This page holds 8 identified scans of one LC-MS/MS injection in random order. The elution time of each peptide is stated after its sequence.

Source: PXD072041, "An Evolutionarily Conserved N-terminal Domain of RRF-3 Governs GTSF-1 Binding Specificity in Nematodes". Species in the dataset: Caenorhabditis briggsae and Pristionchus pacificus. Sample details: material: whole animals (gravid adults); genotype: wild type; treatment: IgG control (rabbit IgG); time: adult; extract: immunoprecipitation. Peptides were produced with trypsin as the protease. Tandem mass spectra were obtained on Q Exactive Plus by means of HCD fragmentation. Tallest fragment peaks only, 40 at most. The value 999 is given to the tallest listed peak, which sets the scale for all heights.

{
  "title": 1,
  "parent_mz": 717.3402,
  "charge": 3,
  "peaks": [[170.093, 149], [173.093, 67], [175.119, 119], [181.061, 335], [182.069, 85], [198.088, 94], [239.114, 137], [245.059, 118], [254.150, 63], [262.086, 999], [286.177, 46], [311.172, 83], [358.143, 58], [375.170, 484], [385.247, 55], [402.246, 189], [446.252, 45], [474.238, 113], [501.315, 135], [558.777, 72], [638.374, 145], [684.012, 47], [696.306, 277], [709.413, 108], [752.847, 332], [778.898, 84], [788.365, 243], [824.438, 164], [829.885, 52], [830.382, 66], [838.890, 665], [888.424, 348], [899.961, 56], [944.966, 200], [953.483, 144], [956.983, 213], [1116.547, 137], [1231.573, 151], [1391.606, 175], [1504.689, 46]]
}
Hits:
- NM[Oxidation]LVTALC[Carbamidomethyl]DYEDAHVNIR	99%
Matched peaks:
173.093: internal TA
175.119: y1
198.088: b2-CH4SO
245.059: b2-NH3
262.086: b2
286.177: internal TAL
311.172: b3-CH4SO
358.143: b3-NH3
375.170: b3
385.247: internal LVTA
402.246: y3
474.238: b4
501.315: y4
558.777: y9++
638.374: y5
696.306: y11++
709.413: y6
752.847: y12++
788.365: y13++
824.438: y7
829.885: y14-H2O++
830.382: y14-NH3++
838.890: y14++
888.424: y15++
944.966: y16++
953.483: y8
1116.547: y9
1231.573: y10
1391.606: y11
1504.689: y12
Elution time: 81.3 minutes

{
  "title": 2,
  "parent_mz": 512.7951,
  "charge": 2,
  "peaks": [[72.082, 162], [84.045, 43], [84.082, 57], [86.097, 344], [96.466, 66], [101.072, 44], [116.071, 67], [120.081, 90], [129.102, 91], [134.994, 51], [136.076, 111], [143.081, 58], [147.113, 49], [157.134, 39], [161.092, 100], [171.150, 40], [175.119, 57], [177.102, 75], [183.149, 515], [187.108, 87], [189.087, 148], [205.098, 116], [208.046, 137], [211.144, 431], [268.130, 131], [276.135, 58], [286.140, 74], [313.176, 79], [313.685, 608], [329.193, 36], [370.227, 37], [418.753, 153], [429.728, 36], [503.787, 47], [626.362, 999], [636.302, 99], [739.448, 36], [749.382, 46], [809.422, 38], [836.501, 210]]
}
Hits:
- STPLPSLPGR	98%
Matched peaks:
86.097: immonium L/I
161.092: a2
175.119: y1
183.149: internal PL-CO
189.087: b2
211.144: internal PL
268.130: b3-H2O
286.140: b3
313.685: y6++
329.193: y3
370.227: y7++
418.753: y8++
503.787: prec-H2O++
626.362: y6
739.448: y7
836.501: y8
Elution time: 63.6 minutes

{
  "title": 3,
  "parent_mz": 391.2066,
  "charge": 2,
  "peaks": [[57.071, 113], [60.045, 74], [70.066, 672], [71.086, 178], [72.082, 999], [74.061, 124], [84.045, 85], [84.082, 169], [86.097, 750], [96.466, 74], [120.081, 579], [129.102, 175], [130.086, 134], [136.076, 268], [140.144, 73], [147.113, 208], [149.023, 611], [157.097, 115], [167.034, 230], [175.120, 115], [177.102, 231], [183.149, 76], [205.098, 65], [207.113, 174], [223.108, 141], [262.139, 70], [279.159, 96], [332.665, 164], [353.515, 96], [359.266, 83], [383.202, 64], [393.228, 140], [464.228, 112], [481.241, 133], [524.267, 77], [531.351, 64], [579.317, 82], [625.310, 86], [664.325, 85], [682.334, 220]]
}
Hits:
- VGTMFAR	99%
Matched peaks:
72.082: immonium V
74.061: immonium T
120.081: immonium F
129.102: a2
157.097: b2
175.120: y1
332.665: y6-H2O++
393.228: y3
524.267: y4
625.310: y5
664.325: y6-H2O
682.334: y6
Elution time: 42.5 minutes

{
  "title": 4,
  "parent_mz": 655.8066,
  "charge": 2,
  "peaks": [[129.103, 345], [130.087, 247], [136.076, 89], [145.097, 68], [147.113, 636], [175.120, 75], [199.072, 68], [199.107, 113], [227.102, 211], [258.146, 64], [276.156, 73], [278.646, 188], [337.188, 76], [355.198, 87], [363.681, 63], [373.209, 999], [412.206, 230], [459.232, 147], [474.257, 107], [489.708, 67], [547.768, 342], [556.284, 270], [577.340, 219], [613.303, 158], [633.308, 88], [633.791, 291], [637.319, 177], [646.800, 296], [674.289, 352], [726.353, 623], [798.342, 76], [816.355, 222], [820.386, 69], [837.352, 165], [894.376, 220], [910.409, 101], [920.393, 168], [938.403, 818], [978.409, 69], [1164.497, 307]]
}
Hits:
- TDRWDYTPEK	99%
Matched peaks:
129.103: y1-H2O
130.087: y1-NH3
136.076: immonium Y
147.113: y1
199.072: b2-H2O
199.107: internal TP
227.102: internal PE
258.146: y2-H2O
276.156: y2
355.198: y3-H2O
373.209: y3
474.257: y4
547.768: y8++
637.319: y5
646.800: prec-H2O++
674.289: b5
837.352: b6
910.409: a7
920.393: b7-H2O
938.403: b7
1164.497: b9
Elution time: 43.0 minutes

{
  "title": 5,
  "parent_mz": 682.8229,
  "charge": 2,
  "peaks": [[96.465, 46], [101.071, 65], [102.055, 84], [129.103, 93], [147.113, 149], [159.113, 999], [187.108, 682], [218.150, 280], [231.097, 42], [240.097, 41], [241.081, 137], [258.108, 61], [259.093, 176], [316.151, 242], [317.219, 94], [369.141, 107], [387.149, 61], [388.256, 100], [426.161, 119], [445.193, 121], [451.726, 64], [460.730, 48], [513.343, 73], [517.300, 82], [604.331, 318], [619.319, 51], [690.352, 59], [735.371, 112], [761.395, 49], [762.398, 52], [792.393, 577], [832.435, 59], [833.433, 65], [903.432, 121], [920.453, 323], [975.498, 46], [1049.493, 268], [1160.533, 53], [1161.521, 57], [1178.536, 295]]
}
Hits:
- SVEEQGMSEAVAK	99%
Matched peaks:
101.071: immonium Q
102.055: immonium E
129.103: y1-H2O
147.113: y1
159.113: a2
187.108: b2
218.150: y2
231.097: internal EE-CO
240.097: internal EQ-H2O
241.081: internal EE-H2O
258.108: internal EQ
259.093: internal EE
316.151: b3
317.219: y3
369.141: internal EEQ-H2O
387.149: internal EEQ
388.256: y4
445.193: b4
451.726: y9-H2O++
460.730: y9++
517.300: y5
604.331: y6
735.371: y7
792.393: y8
903.432: y9-NH3
920.453: y9
1049.493: y10
1160.533: y11-H2O
1161.521: y11-NH3
1178.536: y11
Elution time: 42.2 minutes

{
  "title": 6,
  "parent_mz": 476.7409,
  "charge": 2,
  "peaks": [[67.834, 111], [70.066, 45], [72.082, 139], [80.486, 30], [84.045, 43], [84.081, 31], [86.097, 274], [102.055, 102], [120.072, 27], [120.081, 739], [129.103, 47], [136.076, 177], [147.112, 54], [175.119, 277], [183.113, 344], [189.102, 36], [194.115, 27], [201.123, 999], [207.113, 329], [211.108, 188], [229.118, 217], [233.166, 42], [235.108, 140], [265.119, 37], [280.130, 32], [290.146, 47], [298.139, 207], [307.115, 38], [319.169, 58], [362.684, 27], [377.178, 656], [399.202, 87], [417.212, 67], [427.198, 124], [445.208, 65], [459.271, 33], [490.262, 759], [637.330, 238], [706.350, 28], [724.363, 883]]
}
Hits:
- EVSFLSDR	99%
Matched peaks:
72.082: immonium V
84.045: immonium E-H2O
86.097: immonium L/I
102.055: a1
120.081: immonium F
175.119: y1
201.123: a2
207.113: internal SF-CO
211.108: b2-H2O
229.118: b2
235.108: internal SF
290.146: y2
298.139: b3-H2O
319.169: y5++
362.684: y6++
377.178: y3
445.208: b4-H2O
490.262: y4
637.330: y5
706.350: y6-H2O
724.363: y6
Elution time: 60.1 minutes

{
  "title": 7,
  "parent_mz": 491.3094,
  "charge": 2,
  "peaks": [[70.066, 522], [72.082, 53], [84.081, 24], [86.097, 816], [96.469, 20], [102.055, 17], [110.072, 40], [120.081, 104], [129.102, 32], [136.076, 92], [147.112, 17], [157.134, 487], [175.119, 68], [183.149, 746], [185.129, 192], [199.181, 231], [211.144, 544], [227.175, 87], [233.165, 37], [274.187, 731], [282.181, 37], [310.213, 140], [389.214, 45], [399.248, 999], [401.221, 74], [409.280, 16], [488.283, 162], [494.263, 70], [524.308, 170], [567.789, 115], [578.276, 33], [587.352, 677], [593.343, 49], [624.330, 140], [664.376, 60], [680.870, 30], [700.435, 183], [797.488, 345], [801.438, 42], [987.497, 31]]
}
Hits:
- ALPIVVDVR	99%
Matched peaks:
70.066: immonium P
72.082: immonium V
86.097: immonium L/I
157.134: a2
175.119: y1
183.149: internal LP-CO
185.129: b2
211.144: internal LP
274.187: y2
282.181: b3
310.213: internal PIV
389.214: y3
399.248: y7++
409.280: internal PIVV
488.283: y4
524.308: internal PIVVD
587.352: y5
700.435: y6
797.488: y7
Elution time: 78.6 minutes

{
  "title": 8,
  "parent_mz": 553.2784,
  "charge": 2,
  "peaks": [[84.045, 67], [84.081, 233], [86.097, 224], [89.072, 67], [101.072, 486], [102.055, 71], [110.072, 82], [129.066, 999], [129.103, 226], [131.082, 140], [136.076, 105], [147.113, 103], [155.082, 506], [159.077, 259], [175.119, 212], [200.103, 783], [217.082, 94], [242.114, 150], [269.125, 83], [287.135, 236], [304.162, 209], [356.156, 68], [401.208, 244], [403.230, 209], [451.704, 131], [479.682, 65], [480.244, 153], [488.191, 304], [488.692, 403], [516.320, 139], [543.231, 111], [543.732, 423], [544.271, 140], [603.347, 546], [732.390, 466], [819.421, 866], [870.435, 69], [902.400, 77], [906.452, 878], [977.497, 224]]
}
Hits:
- GAASSESLVER	99%
Matched peaks:
84.045: immonium E-H2O
86.097: immonium L/I
101.072: a2
102.055: immonium E
129.066: b2
131.082: internal AS-CO
159.077: internal AS
175.119: y1
200.103: b3
217.082: internal SE
269.125: b4-H2O
287.135: b4
304.162: y2
356.156: b5-H2O
401.208: y7-H2O++
403.230: y3
480.244: y9-H2O++
516.320: y4
544.271: prec-H2O++
603.347: y5
732.390: y6
819.421: y7
906.452: y8
977.497: y9
Elution time: 34.9 minutes